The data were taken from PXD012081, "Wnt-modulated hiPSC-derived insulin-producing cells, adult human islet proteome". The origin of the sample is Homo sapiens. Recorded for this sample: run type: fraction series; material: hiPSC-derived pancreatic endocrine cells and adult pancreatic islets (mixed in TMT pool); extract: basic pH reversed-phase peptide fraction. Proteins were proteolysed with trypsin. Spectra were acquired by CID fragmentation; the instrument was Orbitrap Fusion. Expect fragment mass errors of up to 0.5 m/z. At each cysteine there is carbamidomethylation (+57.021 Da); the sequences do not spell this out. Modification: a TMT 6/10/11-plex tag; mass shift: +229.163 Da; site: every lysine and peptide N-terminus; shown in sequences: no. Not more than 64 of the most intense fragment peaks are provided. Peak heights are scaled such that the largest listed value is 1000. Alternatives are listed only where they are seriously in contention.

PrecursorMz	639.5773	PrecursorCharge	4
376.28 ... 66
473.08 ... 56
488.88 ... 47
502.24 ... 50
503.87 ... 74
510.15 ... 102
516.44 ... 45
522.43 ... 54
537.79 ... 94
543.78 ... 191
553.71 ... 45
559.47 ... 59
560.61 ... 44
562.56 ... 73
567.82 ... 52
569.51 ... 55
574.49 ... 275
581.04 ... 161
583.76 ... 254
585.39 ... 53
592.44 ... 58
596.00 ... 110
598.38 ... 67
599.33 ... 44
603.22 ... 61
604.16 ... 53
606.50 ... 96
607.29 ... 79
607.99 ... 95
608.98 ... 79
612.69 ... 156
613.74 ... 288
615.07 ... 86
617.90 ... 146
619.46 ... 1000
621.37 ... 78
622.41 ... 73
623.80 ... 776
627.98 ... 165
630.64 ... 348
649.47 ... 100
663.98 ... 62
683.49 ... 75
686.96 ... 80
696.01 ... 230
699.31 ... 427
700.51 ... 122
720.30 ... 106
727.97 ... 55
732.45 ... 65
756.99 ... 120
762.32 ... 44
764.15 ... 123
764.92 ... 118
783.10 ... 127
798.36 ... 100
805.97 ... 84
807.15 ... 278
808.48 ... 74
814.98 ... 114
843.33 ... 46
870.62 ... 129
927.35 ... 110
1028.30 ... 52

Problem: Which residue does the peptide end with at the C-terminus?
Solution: It is arginine (R).

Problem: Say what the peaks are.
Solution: 699.31: b5, 807.15: y7, 583.76: b14+++ or b9++, 696.01: y12++, 543.78: y14+++, 612.69: b15+++, 764.15: y13++, 756.99: b12++, 814.98: y14++, 927.35: b7 or y8-NH3, 596.00: y10++, 720.30: y6, 798.36: b6, 683.49: b11++, 502.24: y4

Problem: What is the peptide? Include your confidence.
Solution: ILAGDVETHAEM(+15.99)VHSAFQAQR
Match probability: 0.99

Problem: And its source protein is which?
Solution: Adenylyl cyclase-associated protein 2 (CAP2, P40123), residues 66 to 86.

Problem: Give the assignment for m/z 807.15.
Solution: The peak at m/z 807.15 is assigned to y7, which represents the last 7 residues (SAFQAQR), charge 1+.

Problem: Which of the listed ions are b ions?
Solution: b5, b6, b11, b12 and b15.

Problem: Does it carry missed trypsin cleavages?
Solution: There are none.